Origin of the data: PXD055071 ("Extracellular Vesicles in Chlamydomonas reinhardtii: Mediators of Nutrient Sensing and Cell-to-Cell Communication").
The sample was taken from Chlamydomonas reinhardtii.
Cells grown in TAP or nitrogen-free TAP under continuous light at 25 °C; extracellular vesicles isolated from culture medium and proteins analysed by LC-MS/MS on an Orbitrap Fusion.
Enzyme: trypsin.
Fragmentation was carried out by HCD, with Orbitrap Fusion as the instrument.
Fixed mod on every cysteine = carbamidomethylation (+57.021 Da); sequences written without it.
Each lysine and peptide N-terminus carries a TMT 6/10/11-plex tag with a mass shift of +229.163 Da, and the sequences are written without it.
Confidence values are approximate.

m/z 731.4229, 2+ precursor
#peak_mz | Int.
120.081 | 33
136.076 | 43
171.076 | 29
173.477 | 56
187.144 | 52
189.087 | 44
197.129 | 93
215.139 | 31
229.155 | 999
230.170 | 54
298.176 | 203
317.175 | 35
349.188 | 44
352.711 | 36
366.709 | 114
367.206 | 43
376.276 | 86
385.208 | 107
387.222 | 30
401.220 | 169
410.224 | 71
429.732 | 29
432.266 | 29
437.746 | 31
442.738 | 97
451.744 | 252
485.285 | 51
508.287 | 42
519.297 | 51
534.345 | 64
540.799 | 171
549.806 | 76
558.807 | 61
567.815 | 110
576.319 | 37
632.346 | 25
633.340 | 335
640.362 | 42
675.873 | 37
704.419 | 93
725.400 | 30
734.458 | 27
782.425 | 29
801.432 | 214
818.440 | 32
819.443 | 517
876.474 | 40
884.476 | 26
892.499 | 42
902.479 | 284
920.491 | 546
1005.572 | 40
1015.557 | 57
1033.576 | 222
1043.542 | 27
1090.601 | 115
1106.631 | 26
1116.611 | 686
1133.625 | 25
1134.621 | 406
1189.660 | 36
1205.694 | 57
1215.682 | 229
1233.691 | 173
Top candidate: TTSGGVSTITVPL - firm
Chemical formula: C61[13C]4H113N14[15N]O22
Bond coverage: 9 of 12
Precursor neutral mass: 1460.831 Da
Order not fixed by the main ion series: T1-T2, V6-S7, P12-L13
Peak assignments:
mz,ion
171.08,internal TS-H2O
187.14,internal TI-CO
189.09,internal TS
197.13,internal VP
215.14,internal TI
229.16,y2
230.17,tag ion
298.18,internal TVP
432.27,b2
519.30,b3
576.32,b4
633.34,b5
801.43,b7-H2O
819.44,b7
892.50,a8
902.48,b8-H2O
920.49,b8
1005.57,a9
1015.56,b9-H2O
1033.58,b9
1106.63,a10
1116.61,b10-H2O
1134.62,b10
1205.69,a11
1215.68,b11-H2O
1233.69,b11